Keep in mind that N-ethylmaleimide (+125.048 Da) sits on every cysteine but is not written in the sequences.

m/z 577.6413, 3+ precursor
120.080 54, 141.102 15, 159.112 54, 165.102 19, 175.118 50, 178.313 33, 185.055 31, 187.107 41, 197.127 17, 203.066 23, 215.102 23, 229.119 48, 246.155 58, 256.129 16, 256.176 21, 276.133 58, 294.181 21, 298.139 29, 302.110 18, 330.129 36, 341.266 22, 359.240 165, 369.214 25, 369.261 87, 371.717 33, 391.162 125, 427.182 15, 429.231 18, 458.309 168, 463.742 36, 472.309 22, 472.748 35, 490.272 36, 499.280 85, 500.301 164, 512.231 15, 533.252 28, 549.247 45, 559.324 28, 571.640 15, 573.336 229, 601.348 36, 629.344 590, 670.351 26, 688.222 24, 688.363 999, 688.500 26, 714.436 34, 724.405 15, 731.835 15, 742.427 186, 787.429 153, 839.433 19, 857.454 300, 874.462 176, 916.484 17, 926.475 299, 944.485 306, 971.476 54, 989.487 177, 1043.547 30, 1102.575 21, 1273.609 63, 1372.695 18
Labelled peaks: 688.363 = y6, 629.344 = b5, 944.485 = b8, 857.454 = b7, 926.475 = b8-H2O, 573.336 = y5, 742.427 = b6, 989.487 = y9, 874.462 = y8, 458.309 = y4, 359.240 = y3, 500.301 = b4, 787.429 = y7, 369.261 = b3, 1273.609 = b11, 246.155 = y2, 159.112 = internal SV-CO, 971.476 = y9-H2O, 120.080 = b2-NH3²⁺, 175.118 = y1, 229.119 = internal LD, 187.107 = internal SV, 330.129 = internal VDD, 601.348 = a5, 463.742 = b8-H2O²⁺, 472.748 = b8²⁺, 714.436 = a6, 371.717 = b6²⁺, 185.055 = internal DS-H2O, 1043.547 = b9, 670.351 = y6-H2O, 215.102 = internal VD, 203.066 = internal DS, 341.266 = a3, 472.309 = a4, 1102.575 = y10, 256.176 = b2, 429.231 = b7²⁺, 571.640 = precursor-H2O³⁺
Rank 1: RVIMELDSVDDVIAR (confident)
PTMs: none
Calculated mass: 1729.9033 Da
Share of listed intensity explained: 87%
Bond coverage: 13 of 14
Neutral mass: 1729.902 Da

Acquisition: The study covers Yarrowia lipolytica and Rhodotorula toruloides. Sample conditions: strain: IFO0880; material: cells; method: label-free data-dependent acquisition, Orbitrap Fusion Lumos. For digestion, trypsin was used. Spectra were acquired by HCD fragmentation.